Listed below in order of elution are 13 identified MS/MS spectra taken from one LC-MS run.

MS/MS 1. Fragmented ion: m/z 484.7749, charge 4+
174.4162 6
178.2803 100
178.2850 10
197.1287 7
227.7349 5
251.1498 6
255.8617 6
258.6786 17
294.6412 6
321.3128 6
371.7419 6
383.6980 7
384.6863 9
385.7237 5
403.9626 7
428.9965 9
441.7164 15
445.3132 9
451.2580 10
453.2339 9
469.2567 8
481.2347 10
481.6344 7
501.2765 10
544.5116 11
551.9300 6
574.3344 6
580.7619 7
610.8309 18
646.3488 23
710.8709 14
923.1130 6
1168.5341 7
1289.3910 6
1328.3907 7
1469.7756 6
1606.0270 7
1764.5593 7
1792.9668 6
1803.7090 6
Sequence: [Gln->pyro-Glu]-QIVLHPGAHVGAGAEAGIKK, high
Calculated mass: 1935.0690 Da | Intensity explained: 24% | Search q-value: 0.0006 | Organism: Bacillus subtilis
Labelled peaks: {"197.1287": "a2+", "258.6786": "y5++", "445.3132": "y4+", "451.2580": "y10++", "574.3344": "b5+", "610.8309": "b13++", "646.3488": "b14++", "710.8709": "b15++"}

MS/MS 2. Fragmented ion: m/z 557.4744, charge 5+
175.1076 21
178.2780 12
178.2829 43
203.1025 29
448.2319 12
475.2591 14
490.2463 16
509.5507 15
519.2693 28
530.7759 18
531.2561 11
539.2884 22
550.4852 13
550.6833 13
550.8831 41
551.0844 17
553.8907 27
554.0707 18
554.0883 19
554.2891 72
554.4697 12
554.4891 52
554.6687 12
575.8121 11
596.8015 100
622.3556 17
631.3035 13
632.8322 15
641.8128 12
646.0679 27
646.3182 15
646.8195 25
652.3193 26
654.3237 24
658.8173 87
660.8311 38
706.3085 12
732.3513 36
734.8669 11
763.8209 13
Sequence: TTPYKHEPFTNFQDQNNVEAFKK, high
Calculated mass: 2782.3351 Da | Intensity explained: 43% | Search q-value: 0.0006 | Organism: Bacillus subtilis
Labelled peaks: {"175.1076": "a2+", "203.1025": "b2+", "475.2591": "y8++", "530.7759": "y9-NH3++", "531.2561": "b13+++", "539.2884": "y9++", "554.0707": "parent-NH3^5", "596.8015": "y10++", "622.3556": "y5+", "652.3193": "y11-NH3++", "658.8173": "b11++", "660.8311": "y11++", "732.3513": "b12++"}

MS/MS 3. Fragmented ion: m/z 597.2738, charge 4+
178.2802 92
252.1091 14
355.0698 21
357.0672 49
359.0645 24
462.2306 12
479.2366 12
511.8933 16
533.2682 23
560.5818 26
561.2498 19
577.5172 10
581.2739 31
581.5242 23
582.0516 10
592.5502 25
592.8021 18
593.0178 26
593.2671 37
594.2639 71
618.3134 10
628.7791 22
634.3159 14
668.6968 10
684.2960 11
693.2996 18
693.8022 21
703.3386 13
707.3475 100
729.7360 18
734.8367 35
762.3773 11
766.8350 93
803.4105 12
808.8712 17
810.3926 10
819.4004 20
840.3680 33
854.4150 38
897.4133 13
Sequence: NHNIDLFFEDHHGNAM[Oxidation]M[Oxidation]IAK, high
Calculated mass: 2385.0630 Da | Intensity explained: 59% | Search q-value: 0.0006 | Organism: Bacillus subtilis
Labelled peaks: {"252.1091": "b2+", "479.2366": "b4+", "560.5818": "y14+++", "581.2739": "parent-CH4SO++++", "581.5242": "parent-CH4SO++++ M+1", "593.0178": "parent-NH3++++", "593.2671": "parent-NH3++++ M+1", "594.2639": "b5+", "628.7791": "y11++", "684.2960": "y12-H2O++", "693.2996": "y12++", "693.8022": "y12++ M+1", "707.3475": "b6+", "734.8367": "y13-CH4SO++", "766.8350": "y13++", "803.4105": "y8-CH4SO+", "810.3926": "y7+", "840.3680": "y14++", "854.4150": "b7+"}

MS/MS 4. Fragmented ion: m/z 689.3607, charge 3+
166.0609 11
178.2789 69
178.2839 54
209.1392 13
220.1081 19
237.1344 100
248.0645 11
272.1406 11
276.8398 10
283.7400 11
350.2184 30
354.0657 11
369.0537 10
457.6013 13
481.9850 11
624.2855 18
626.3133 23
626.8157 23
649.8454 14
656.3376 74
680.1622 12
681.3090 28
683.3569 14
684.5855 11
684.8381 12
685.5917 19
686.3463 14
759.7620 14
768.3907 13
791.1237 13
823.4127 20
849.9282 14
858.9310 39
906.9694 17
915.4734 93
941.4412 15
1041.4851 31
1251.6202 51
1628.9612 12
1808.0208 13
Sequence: VHLASLGHPLTGDSLYGGGSK, high
Calculated mass: 2065.0593 Da | Intensity explained: 56% | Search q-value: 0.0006 | Organism: Bacillus subtilis
Labelled peaks: {"209.1392": "a2+", "237.1344": "b2+", "350.2184": "b3+", "626.3133": "y13++", "626.8157": "y13++ M+1", "649.8454": "b13++", "656.3376": "y20+++", "683.3569": "parent-H2O+++", "768.3907": "y8+", "823.4127": "y17++", "849.9282": "y18-H2O++", "858.9310": "y18++", "915.4734": "y19++", "1041.4851": "y11+", "1251.6202": "y13+"}

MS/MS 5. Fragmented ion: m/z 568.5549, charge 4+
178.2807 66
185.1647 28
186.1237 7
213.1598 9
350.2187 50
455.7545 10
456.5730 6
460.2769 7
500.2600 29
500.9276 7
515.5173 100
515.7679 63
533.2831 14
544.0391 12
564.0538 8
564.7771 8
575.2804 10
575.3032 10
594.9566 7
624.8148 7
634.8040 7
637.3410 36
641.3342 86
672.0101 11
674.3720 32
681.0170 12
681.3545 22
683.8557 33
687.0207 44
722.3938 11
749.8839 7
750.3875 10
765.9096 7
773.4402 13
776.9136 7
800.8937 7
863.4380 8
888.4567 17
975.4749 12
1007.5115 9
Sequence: VLHPVC[+71.0371]GKPMVEHVVDEALK, high
Organism: Bacillus subtilis
Labelled peaks: {"185.1647": "a2+", "186.1237": "int. GK", "213.1598": "b2+", "350.2187": "b3+", "455.7545": "y8++", "460.2769": "y4+", "500.2600": "b13+++", "515.5173": "y18++++", "515.7679": "y18++++ M+1", "533.2831": "b14+++", "564.0538": "parent-H2O++++", "575.3032": "y5+", "641.3342": "y17+++", "674.3720": "y6+", "681.3545": "b12++", "683.8557": "y12++", "687.0207": "y18+++", "749.8839": "b13++", "750.3875": "b13++ M+1", "773.4402": "y7+", "863.4380": "y15++"}

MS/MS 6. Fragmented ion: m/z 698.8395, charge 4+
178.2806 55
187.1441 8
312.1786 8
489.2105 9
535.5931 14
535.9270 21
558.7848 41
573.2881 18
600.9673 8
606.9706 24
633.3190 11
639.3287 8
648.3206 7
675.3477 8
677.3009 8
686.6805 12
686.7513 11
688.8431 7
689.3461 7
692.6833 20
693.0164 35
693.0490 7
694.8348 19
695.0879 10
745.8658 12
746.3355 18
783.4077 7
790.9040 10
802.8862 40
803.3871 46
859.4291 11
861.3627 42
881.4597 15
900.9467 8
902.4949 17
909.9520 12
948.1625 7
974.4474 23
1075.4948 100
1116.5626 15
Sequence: RVMHTTYLNPYNNITIDGTYYDK, high
Calculated mass: 2791.3276 Da | Intensity explained: 62% | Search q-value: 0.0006 | Organism: Bacillus subtilis
Labelled peaks: {"489.2105": "int. NPYN", "535.5931": "b13+++", "535.9270": "b13+++ M+1", "558.7848": "b9++", "573.2881": "b14+++", "606.9706": "b15+++", "688.8431": "b11++", "689.3461": "b11++ M+1", "745.8658": "b12++", "746.3355": "y6+", "802.8862": "b13++", "803.3871": "b13++ M+1", "859.4291": "b14++", "861.3627": "y7+", "900.9467": "b15-H2O++", "909.9520": "b15++", "974.4474": "y8+", "1075.4948": "y9+", "1116.5626": "b9+"}

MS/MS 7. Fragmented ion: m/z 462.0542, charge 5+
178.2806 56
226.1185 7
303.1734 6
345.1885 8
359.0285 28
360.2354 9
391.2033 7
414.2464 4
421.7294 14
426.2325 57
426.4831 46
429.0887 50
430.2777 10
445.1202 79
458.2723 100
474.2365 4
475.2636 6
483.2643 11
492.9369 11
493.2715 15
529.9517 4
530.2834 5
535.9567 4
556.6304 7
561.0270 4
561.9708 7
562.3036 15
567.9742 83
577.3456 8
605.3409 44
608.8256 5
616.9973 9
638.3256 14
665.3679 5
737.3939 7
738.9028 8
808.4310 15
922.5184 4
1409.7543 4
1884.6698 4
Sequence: RSTIFPQFIGHTIAVYDGRK, very high
Calculated mass: 2305.2331 Da | Intensity explained: 47% | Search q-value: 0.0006 | Organism: Bacillus subtilis
Labelled peaks: {"226.1185": "int. PQ", "303.1734": "b5++", "345.1885": "b3+", "360.2354": "y3+", "430.2777": "a4+", "458.2723": "b4+", "475.2636": "y4+", "492.9369": "y13+++", "493.2715": "y13+++ M+1", "567.9742": "y15+++", "577.3456": "a5+", "605.3409": "b5+", "608.8256": "y11++", "616.9973": "y16+++", "638.3256": "y5+", "665.3679": "y12++", "737.3939": "y6+", "738.9028": "y13++", "808.4310": "y7+"}

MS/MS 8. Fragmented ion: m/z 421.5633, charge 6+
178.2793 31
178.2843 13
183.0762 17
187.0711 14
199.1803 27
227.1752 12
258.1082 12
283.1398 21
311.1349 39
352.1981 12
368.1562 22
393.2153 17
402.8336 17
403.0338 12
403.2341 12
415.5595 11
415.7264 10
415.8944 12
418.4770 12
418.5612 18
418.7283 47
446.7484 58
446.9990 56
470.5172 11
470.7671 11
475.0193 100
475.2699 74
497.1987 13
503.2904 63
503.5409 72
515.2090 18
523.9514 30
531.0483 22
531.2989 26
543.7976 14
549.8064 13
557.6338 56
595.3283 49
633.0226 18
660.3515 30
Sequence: EAGAGELLLTHLPHFGVHDNLRK, high
Calculated mass: 2523.3346 Da | Intensity explained: 34% | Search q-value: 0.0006 | Organism: Bacillus subtilis
Labelled peaks: {"183.0762": "b2-H2O+", "258.1082": "b3+", "311.1349": "b4-H2O+", "352.1981": "int. LTH", "368.1562": "b5-H2O+", "418.5612": "parent-H2O^6", "418.7283": "parent-NH3^6", "497.1987": "b6-H2O+", "515.2090": "b6+", "523.9514": "y13+++", "557.6338": "y14+++", "595.3283": "y15+++", "633.0226": "y16+++", "660.3515": "y11++"}

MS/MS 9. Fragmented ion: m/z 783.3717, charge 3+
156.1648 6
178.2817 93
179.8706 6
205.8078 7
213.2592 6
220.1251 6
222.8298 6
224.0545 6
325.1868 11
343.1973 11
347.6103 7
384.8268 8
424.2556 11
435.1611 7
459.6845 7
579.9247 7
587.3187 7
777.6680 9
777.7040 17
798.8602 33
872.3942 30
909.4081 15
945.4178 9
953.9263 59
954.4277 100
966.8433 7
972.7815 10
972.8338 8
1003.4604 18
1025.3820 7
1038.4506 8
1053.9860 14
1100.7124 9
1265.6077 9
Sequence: GALTVYFSDEKVENYEQAER, high
Calculated mass: 2347.0968 Da | Intensity explained: 61% | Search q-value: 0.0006 | Organism: Bacillus subtilis
Labelled peaks: {"325.1868": "b4-H2O+", "343.1973": "b4+", "424.2556": "b5-H2O+", "587.3187": "b6-H2O+", "777.7040": "parent-NH3+++", "798.8602": "y13++", "872.3942": "y14++", "909.4081": "y7+", "945.4178": "y15-NH3++", "953.9263": "y15++", "954.4277": "y15++ M+1", "1003.4604": "y16++", "1038.4506": "y8+", "1053.9860": "y17++", "1265.6077": "y10+"}

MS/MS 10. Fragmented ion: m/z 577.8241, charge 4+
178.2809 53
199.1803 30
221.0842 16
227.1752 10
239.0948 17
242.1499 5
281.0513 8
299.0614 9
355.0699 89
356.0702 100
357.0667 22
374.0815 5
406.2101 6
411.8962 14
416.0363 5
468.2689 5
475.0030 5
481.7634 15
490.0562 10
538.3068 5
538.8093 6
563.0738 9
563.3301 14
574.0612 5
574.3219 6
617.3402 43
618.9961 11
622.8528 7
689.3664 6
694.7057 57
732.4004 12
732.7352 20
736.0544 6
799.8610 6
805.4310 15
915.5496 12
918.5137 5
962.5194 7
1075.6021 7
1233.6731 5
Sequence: IINIHHSFLPAFIGANPYKR, high
Calculated mass: 2307.2640 Da | Intensity explained: 41% | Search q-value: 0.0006 | Organism: Bacillus subtilis
Labelled peaks: {"199.1803": "a2+", "227.1752": "b2+", "242.1499": "int. IGA", "411.8962": "y11+++", "481.7634": "b8++", "538.3068": "b9++", "538.8093": "b9++ M+1", "563.3301": "y4+", "617.3402": "y11++", "618.9961": "y16+++", "694.7057": "y18+++", "732.4004": "y19+++", "732.7352": "y19+++ M+1", "805.4310": "y7+", "918.5137": "y8+", "962.5194": "b8+", "1075.6021": "b9+", "1233.6731": "y11+"}

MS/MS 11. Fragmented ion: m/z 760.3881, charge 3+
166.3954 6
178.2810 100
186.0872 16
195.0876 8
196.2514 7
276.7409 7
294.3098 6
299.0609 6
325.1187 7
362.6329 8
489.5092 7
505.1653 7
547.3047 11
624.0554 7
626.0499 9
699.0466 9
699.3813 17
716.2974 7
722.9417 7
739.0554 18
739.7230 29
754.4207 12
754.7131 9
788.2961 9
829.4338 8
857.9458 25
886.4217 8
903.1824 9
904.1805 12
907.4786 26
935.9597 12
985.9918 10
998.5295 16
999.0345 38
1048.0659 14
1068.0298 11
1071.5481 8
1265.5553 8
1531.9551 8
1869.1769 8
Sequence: HGENFM[Oxidation]ILLDSRLDNVVYK, high
Calculated mass: 2278.1416 Da | Intensity explained: 12% | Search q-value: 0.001 | Organism: Bacillus subtilis
Labelled peaks: {"195.0876": "b2+", "547.3047": "y9++", "739.0554": "parent-CH4SO+++", "754.7131": "parent-NH3+++", "886.4217": "b15++", "935.9597": "b16++"}

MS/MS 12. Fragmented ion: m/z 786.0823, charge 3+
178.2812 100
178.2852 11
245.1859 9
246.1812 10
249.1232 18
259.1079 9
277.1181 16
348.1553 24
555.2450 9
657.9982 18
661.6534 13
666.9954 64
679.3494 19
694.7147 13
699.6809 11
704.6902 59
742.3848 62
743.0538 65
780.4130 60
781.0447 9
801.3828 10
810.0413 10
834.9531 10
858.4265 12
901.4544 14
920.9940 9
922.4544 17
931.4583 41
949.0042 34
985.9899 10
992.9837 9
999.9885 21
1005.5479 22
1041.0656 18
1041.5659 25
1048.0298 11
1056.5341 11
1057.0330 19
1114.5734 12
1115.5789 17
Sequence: KPFHYVEVNKDEDLFHLLI, high
Calculated mass: 2355.2263 Da | Intensity explained: 25% | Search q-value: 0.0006 | Organism: Bacillus subtilis
Labelled peaks: {"245.1859": "y2+", "679.3494": "b11++", "780.4130": "parent-NH3+++", "801.3828": "b13++", "901.4544": "b7+", "922.4544": "b15-H2O++", "931.4583": "b15++", "999.9885": "b16++", "1056.5341": "b17++", "1057.0330": "y17-H2O++", "1114.5734": "b9+"}

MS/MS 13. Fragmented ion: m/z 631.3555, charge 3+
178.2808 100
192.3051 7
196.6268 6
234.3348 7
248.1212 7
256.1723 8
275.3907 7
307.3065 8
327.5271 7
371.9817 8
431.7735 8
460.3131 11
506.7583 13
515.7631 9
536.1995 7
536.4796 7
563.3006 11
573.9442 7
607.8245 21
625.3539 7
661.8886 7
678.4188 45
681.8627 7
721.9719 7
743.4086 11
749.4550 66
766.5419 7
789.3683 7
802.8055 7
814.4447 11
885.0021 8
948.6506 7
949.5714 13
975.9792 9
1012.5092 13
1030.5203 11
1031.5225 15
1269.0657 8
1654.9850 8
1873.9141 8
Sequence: KVEWSLAESLAFASILK, high
Calculated mass: 1891.0455 Da | Intensity explained: 47% | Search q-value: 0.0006 | Organism: Bacillus subtilis
Labelled peaks: {"431.7735": "y8++", "460.3131": "y4+", "506.7583": "b9-H2O++", "515.7631": "b9++", "563.3006": "b10-H2O++", "607.8245": "b11++", "625.3539": "parent-H2O+++", "678.4188": "y6+", "743.4086": "b6+", "749.4550": "y7+", "814.4447": "b7+", "949.5714": "y9+", "1012.5092": "b9-H2O+", "1030.5203": "b9+"}

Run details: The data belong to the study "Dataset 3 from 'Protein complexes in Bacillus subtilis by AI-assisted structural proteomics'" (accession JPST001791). The sample was sourced from Bacillus subtilis subsp. subtilis str. 168. Digestion: trypsin. The spectra were recorded on Orbitrap Fusion Lumos.